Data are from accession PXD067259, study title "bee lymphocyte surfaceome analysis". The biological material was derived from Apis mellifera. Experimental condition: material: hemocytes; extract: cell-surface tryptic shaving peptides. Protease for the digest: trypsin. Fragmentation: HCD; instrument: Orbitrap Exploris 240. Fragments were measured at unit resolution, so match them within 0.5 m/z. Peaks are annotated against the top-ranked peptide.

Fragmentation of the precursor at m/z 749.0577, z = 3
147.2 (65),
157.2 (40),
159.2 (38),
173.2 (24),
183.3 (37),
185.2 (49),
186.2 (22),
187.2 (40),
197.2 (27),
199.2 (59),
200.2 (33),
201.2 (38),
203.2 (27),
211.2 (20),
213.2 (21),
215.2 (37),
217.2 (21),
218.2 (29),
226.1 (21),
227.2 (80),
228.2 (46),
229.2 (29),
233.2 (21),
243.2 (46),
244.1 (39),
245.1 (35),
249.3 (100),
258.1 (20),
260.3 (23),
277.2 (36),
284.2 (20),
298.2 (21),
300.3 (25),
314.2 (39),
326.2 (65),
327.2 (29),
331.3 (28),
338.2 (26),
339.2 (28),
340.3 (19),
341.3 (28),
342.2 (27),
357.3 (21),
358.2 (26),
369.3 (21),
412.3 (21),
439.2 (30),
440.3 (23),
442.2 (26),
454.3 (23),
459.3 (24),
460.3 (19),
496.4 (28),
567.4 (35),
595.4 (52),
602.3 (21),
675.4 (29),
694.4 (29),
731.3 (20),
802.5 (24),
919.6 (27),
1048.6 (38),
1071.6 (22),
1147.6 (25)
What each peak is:
147.2  y1 +K
218.2  y2 +A
331.3  y3 +I
459.3  y4 +Q
675.4  y6 +TD
338.2  y6^2
919.6  y8 +DE
1048.6  y9 +E
1147.6  y10 +V
277.2  b2 +YI
602.3  b5 +PEV
249.3  a2
Top hit: YIPEVLGVVQVEDETDQIAK [almost certain]
PTMs: none | Formula: C100H161N23O35 | Theoretical neutral mass: 2244.1525 Da | Bonds covered: 10 of 19 | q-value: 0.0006 | Protein: NFU1 iron-sulfur cluster scaffold homolog, mitochondrial (412366, A0A7M7R676) | Position in protein: 238-257 | Taxon: Apis mellifera | Specificity: one end was not made by the enzyme